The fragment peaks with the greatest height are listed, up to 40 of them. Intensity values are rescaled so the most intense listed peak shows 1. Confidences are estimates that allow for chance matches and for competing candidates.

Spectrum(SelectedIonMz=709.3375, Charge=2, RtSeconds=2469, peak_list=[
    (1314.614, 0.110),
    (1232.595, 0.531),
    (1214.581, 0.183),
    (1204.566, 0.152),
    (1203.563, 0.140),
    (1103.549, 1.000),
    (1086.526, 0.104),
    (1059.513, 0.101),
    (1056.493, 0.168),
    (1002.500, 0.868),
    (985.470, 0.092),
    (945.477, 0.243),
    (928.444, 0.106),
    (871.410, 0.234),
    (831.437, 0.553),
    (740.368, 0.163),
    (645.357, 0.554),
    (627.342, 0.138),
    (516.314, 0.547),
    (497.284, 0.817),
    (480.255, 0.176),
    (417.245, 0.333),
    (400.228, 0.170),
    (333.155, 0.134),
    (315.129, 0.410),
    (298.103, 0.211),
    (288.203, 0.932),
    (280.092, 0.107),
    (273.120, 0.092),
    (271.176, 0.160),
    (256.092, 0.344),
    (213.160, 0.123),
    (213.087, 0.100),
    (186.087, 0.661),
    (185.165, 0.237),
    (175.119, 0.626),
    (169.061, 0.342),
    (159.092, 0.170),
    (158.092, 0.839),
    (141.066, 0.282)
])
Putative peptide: NAETGNWEVEIR
Estimated probability: 0.99
Elemental formula: C60H92N18O22 | Theoretical neutral mass: 1416.6634 Da | Intensity explained: 73% | Backbone bonds with an ion: 10 of 11 | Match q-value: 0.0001 | Protein match: Large ribosomal subunit protein uL6 alpha-beta domain-containing protein (MMYC01_203019, A0A175W821) | Protein positions: 157-168
What each peak is: [(158.09, "a2"), (159.09, "imm. W"), (169.06, "b2-NH3"), (175.12, "y1"), (186.09, "b2"), (271.18, "y2-NH3"), (273.12, "int(TGN)"), (288.20, "y2"), (298.10, "b3-NH3"), (315.13, "b3"), (417.25, "y3"), (516.31, "y4"), (627.34, "y5-H2O"), (645.36, "y5"), (831.44, "y6"), (928.44, "y7-NH3"), (945.48, "y7"), (985.47, "y8-NH3"), (1002.50, "y8"), (1086.53, "y9-NH3"), (1103.55, "y9"), (1214.58, "y10-H2O"), (1232.60, "y10")]

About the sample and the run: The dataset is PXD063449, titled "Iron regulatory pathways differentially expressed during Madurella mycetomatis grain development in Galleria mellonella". Origin (species): Madurella mycetomatis. Sample details: strain: MM55; material: mycelia; treatment: iron limitation; time: 7 days; medium: iron-deplete yeast nitrogen base with glucose and glutamine, pH 6.5; extract: SDS lysate, FASP tryptic digest. The protease used was trypsin. Mass spectrometer Q Exactive, fragmentation HCD.